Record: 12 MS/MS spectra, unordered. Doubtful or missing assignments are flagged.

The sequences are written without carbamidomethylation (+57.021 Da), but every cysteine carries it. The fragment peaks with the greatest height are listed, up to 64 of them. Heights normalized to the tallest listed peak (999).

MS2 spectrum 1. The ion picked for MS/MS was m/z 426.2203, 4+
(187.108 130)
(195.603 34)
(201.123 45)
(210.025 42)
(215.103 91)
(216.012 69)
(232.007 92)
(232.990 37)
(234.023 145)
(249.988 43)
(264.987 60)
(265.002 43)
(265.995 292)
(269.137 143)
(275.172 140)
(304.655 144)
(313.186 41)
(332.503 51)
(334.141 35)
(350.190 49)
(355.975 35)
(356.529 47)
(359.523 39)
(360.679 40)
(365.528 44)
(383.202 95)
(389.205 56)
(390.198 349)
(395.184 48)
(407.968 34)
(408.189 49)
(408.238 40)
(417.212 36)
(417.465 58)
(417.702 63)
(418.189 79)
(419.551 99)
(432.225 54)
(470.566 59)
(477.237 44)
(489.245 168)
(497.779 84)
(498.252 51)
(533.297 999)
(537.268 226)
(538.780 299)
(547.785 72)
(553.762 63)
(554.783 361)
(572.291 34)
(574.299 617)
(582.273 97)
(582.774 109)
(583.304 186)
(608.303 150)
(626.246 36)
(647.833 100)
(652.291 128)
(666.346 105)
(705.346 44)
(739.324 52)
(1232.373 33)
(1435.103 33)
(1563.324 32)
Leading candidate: EEKPNHFLVAFDAGK, 90%
Fragment matches: b(10)-H2O++ at 574.299, y(4) at 390.198, b(9)-H2O++ at 538.780, y(5) at 537.268, b(10)++ at 583.304, b(8)-H2O++ at 489.245, y(6) at 608.303, y(6)++ at 304.655, y(5)++ at 269.137, y(3) at 275.172, y(2)-NH3 at 187.108, b(11)-H2O++ at 647.833, b(9)++ at 547.785, b(10)+++ at 389.205, b(8)+++ at 332.503, b(8)++ at 498.252, b(12)-H2O++ at 705.346, b(9)+++ at 365.528, int AFD at 334.141, y(4)++ at 195.603

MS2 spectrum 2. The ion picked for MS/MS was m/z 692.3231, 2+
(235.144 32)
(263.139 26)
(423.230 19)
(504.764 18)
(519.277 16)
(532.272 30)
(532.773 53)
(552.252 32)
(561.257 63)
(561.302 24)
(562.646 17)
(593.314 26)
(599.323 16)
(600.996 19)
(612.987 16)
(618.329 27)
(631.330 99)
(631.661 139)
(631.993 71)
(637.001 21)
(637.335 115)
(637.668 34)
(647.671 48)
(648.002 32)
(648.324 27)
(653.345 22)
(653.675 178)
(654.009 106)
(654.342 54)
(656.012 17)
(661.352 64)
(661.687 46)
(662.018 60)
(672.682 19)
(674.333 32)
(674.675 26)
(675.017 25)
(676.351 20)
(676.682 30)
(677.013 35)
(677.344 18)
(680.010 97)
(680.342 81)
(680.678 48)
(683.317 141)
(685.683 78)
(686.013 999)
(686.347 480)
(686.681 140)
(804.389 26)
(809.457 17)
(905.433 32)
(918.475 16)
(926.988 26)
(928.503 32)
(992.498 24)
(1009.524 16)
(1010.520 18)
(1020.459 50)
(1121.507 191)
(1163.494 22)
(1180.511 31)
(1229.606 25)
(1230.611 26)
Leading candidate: YVTDTNENSGVGK, 99%
Fragment matches: y(11) at 1121.507, p-H2O++ at 683.317, y(11)++ at 561.257, y(10) at 1020.459, a(2) at 235.144, y(11)-H2O++ at 552.252, y(9) at 905.433, b(11) at 1180.511, y(8) at 804.389, b(2) at 263.139, y(6) at 561.302, b(11)-NH3 at 1163.494

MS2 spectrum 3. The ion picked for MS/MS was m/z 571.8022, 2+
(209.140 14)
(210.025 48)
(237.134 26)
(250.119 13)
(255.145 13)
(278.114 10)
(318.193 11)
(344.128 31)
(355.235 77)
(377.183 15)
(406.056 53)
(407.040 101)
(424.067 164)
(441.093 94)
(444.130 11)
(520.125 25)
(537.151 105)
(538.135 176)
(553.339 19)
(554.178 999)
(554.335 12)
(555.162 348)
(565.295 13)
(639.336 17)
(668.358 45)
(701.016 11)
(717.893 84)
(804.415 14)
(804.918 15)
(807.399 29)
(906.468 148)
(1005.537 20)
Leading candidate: HVVEQVFER, 90%
Fragment matches: y(7) at 906.468, y(6) at 807.399, b(2) at 237.134, y(8) at 1005.537, a(2) at 209.140, b(3)-H2O at 318.193

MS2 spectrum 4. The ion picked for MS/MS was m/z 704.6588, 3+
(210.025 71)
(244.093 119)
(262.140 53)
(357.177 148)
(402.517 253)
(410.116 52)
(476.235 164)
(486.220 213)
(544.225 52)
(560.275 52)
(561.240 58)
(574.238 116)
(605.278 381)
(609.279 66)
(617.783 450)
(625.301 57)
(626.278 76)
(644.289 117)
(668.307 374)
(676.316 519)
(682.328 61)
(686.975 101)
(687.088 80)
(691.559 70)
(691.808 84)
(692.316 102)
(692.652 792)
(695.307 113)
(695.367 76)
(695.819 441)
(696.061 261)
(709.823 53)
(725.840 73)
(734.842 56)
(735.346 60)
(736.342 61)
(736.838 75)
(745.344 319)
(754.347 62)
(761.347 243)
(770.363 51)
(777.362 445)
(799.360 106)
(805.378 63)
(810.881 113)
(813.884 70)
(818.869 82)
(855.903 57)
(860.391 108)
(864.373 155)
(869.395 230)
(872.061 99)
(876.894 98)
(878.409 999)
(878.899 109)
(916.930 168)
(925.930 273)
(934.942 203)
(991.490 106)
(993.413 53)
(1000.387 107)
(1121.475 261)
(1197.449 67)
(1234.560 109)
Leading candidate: NEIESAGYEQLTTAEDVDK, 99%
Fragment matches: y(8) at 878.409, y(6) at 676.316, y(7) at 777.362, y(5) at 605.278, y(17)-H2O++ at 925.930, b(10) at 1121.475, y(16)-H2O++ at 869.395, b(4) at 486.220, y(17)++ at 934.942, y(4) at 476.235, b(8) at 864.373, b(3) at 357.177, b(2) at 244.093, b(6) at 644.289, b(11) at 1234.560, y(9) at 991.490, b(6)-H2O at 626.278, y(13)-H2O++ at 725.840, y(15)++ at 813.884, y(13)++ isotope at 735.346, y(13)++ at 734.842, b(9) at 993.413, y(2) at 262.140, y(10)++ at 560.275, y(14)++ at 770.363

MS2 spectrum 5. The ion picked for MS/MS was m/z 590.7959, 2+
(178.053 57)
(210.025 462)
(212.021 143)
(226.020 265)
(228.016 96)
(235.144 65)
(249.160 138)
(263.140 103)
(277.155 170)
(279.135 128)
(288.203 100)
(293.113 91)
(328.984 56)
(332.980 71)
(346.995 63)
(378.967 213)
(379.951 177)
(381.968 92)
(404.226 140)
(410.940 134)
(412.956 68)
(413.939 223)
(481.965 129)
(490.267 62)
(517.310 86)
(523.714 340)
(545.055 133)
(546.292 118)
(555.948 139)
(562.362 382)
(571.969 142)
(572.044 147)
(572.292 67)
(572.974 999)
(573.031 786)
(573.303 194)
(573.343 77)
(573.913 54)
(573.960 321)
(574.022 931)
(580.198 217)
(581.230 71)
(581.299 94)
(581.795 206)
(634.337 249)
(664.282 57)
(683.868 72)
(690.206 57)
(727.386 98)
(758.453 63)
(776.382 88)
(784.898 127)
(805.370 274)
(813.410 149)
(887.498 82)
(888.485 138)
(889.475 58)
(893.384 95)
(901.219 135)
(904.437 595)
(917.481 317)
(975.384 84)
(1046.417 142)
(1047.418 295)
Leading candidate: IYVDTDADLR, 90%
Fragment matches: y(8) at 904.437, y(7) at 805.370, p-H2O++ at 581.795, b(2) at 277.155, a(2) at 249.160, y(2) at 288.203, b(8) at 893.384

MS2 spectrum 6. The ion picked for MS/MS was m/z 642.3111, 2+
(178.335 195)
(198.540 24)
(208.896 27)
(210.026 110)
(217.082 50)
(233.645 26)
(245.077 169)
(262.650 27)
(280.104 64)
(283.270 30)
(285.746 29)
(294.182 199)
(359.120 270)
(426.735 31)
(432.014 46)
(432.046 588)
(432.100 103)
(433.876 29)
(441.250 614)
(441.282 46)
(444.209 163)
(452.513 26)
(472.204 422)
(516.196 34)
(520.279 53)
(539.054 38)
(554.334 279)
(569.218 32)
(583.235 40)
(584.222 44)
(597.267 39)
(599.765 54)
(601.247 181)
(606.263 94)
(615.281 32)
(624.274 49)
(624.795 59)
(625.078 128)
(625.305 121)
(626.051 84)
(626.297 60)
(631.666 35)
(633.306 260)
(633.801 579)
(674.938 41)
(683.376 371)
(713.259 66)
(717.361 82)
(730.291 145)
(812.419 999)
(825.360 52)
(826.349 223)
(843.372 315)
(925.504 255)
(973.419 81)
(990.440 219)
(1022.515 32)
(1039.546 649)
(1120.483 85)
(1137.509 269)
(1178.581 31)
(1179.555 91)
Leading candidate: DENLEEIFFK, 99%
Fragment matches: y(6) at 812.419, y(8) at 1039.546, y(3) at 441.250, p-NH3++ at 633.801, b(4) at 472.204, y(5) at 683.376, b(7) at 843.372, y(4) at 554.334, b(3) at 359.120, b(9) at 1137.509, p-H2O++ at 633.306, y(7) at 925.504, b(7)-NH3 at 826.349, b(8) at 990.440, y(2) at 294.182, b(5) at 601.247, b(2) at 245.077, a(4) at 444.209, b(6) at 730.291, b(9)-NH3 at 1120.483, b(8)-NH3 at 973.419, b(6)-NH3 at 713.259, y(8)++ at 520.279, b(7)-H2O at 825.360, a(2) at 217.082, b(5)-NH3 at 584.222, b(5)-H2O at 583.235, y(8)-NH3 at 1022.515

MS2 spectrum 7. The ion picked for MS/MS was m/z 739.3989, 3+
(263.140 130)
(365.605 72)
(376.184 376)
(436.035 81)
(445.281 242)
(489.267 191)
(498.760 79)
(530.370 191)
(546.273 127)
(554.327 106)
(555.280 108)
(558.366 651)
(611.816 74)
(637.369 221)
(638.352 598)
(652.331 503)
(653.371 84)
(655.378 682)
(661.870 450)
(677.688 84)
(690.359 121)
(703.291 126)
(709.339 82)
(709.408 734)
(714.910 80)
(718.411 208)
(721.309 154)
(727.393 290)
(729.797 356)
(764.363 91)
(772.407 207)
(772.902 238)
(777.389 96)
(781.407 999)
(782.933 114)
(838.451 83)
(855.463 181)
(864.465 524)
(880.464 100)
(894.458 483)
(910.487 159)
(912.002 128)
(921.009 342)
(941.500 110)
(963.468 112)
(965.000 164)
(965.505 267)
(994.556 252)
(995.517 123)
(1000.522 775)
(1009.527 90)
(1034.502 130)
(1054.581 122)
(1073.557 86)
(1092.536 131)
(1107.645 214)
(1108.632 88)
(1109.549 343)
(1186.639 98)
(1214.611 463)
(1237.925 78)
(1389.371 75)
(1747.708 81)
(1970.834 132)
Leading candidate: VVAGNTIPELINTIEYLNDK, 90%
Fragment matches: y(13)++ at 781.407, y(18)-H2O++ at 1000.522, b(7) at 655.378, b(7)-NH3 at 638.352, y(5) at 652.331, y(7) at 894.458, y(3) at 376.184, y(9) at 1109.549, y(17)-H2O++ isotope at 965.505, b(10) at 994.556, y(13)-NH3++ at 772.902, b(7)-H2O at 637.369, b(11) at 1107.645, y(13)-H2O++ at 772.407, y(4) at 489.267, y(17)-H2O++ at 965.000, y(9)-H2O++ at 546.273, y(9)++ at 555.280, y(18)++ at 1009.527, y(10)++ at 611.816

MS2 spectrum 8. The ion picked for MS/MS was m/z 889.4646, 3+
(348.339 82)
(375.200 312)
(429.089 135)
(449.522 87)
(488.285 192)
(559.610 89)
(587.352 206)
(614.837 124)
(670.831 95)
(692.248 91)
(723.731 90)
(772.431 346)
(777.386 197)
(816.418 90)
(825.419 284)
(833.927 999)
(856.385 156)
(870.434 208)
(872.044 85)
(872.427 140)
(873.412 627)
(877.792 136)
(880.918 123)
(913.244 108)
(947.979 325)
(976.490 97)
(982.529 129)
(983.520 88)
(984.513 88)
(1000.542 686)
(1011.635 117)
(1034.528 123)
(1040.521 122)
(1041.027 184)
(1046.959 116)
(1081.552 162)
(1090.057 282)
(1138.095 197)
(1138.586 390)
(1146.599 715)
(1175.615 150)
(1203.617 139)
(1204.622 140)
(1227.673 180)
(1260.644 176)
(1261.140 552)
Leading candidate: NEIEHLTFNEIVNIIDGQVLGGNK, 90%
Fragment matches: b(14)++ at 833.927, b(20)++ at 1146.599, y(10) at 1000.542, y(8) at 772.431, b(16)++ at 947.979, y(4) at 375.200, b(14)-NH3++ at 825.419, b(19)++ at 1090.057, y(9)-NH3 at 870.434, y(6) at 587.352, b(20)-NH3++ at 1138.095, b(13)++ at 777.386, y(5) at 488.285, b(18)++ isotope at 1041.027, y(12) at 1227.673, b(23)++ at 1260.644, b(19)-NH3++ at 1081.552, b(22)++ at 1203.617, y(10)-H2O at 982.529, b(18)++ at 1040.521, b(17)++ at 976.490, b(11)++ at 670.831, y(10)-NH3 at 983.520

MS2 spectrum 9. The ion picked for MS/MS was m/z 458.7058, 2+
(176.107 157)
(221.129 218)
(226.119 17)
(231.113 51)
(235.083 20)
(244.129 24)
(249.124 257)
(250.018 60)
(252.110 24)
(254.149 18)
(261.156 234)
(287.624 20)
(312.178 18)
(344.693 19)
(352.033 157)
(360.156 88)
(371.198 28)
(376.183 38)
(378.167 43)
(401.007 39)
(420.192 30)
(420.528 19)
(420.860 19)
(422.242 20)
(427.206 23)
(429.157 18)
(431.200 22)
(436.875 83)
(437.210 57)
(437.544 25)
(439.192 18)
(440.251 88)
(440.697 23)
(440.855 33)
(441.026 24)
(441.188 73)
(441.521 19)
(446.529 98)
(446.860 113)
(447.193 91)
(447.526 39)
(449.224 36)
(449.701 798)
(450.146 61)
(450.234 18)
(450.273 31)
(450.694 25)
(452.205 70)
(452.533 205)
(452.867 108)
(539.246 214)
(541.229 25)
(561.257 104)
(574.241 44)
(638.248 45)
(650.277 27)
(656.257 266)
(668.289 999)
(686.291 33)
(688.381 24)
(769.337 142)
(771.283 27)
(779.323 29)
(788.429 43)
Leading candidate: FTEYDNK, 99%
Fragment matches: y(5) at 668.289, p-H2O++ at 449.701, b(5) at 656.257, b(2) at 249.124, y(2) at 261.156, a(2) at 221.129, y(4) at 539.246, y(6) at 769.337, b(3)-H2O at 360.156, b(2)-H2O at 231.113, b(5)-H2O at 638.248, b(3) at 378.167, y(3) at 376.183, y(5)-H2O at 650.277, b(4) at 541.229, y(2)-NH3 at 244.129

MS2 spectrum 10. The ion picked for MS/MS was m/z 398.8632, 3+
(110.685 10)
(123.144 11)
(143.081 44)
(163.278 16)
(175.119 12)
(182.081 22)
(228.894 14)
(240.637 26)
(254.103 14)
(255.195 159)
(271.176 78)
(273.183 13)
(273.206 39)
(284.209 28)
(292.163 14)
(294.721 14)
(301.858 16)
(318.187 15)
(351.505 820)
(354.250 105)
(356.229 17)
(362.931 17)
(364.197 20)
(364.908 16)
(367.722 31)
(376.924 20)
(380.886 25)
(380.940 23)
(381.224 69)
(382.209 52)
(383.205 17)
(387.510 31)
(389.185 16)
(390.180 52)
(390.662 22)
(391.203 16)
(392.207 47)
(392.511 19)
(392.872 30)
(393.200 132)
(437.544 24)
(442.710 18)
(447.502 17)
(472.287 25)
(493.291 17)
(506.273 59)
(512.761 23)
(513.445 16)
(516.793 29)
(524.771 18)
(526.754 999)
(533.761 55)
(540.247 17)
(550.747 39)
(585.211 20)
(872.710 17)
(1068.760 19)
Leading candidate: AAPAEGDGEIHK, 65%; something unlisted, 35%
Fragment matches: y(10)++ at 526.754, y(10)+++ at 351.505, b(2) at 143.081, y(8)++ at 442.710, y(5)++ at 292.163

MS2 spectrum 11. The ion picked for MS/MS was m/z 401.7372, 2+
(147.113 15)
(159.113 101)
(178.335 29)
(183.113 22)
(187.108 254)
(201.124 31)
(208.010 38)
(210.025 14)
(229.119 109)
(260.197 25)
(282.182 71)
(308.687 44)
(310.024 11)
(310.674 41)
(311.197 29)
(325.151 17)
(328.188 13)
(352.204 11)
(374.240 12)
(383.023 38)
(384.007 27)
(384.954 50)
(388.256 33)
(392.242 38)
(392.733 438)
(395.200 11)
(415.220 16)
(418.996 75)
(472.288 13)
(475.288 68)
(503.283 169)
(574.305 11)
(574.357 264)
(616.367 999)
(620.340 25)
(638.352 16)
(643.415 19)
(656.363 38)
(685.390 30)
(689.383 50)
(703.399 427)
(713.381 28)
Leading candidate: VSLDQIK, 95%
Fragment matches: y(5) at 616.367, p-H2O++ at 392.733, y(6) at 703.399, b(2) at 187.108, y(4) at 503.283, int LD at 229.119, a(2) at 159.113, b(3)-H2O at 282.182, y(5)++ at 308.687, b(6) at 656.363, y(3) at 388.256, int SL at 201.124, y(6)-H2O at 685.390, y(2) at 260.197, int SL-H2O at 183.113, b(4) at 415.220, b(6)-H2O at 638.352, y(1) at 147.113, y(6)++ at 352.204

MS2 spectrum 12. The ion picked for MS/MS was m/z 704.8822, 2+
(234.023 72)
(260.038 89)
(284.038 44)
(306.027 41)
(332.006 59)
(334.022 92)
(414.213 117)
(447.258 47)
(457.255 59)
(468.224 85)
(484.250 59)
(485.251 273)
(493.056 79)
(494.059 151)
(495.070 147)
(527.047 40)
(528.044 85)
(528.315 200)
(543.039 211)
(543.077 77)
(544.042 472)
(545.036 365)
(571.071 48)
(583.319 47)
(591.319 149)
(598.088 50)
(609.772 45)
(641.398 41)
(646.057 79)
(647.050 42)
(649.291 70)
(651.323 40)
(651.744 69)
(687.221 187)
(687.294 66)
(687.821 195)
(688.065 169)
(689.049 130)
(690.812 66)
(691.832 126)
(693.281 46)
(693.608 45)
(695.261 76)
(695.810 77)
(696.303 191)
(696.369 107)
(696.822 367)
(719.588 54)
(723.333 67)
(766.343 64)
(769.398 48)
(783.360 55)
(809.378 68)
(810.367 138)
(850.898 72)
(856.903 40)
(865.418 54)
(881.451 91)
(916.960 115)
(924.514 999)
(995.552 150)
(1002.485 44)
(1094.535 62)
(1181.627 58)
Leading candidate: LNWAPADIPAVNK, 90%
Fragment matches: y(9) at 924.514, b(4) at 485.251, y(5) at 528.315, y(10) at 995.552, y(11)++ at 591.319, b(3) at 414.213, p-NH3++ at 696.369, b(8) at 881.451, b(4)-NH3 at 468.224, a(4) at 457.255, y(11) at 1181.627, y(6) at 641.398

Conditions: Sample source (organism): Staphylococcus aureus. Activity-based protein profiling was used to find active retaining glycosidases in methicillin-resistant Staphylococcus aureus as possible drug targets. Live USA300 JE2 cells were labelled with a cocktail of three biotinylated glycosidase probes or with DMSO vehicle, in three biological replicates, and the probe-bound proteins were enriched on streptavidin and identified by LC-MS/MS. Candidate enzymes were then tested by CRISPRi silencing for growth, biofilm formation and virulence. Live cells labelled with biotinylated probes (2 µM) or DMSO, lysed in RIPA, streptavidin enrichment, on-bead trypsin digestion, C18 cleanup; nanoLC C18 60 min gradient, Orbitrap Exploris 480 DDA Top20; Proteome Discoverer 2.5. Recorded for this sample: strain: USA300 JE2; material: cells; medium: tryptic soy agar with 100 mM MgCl2; time: 24 h growth; extract: streptavidin enrichment of probe-labelled proteins. Protease: trypsin. Peptides were fragmented with CID.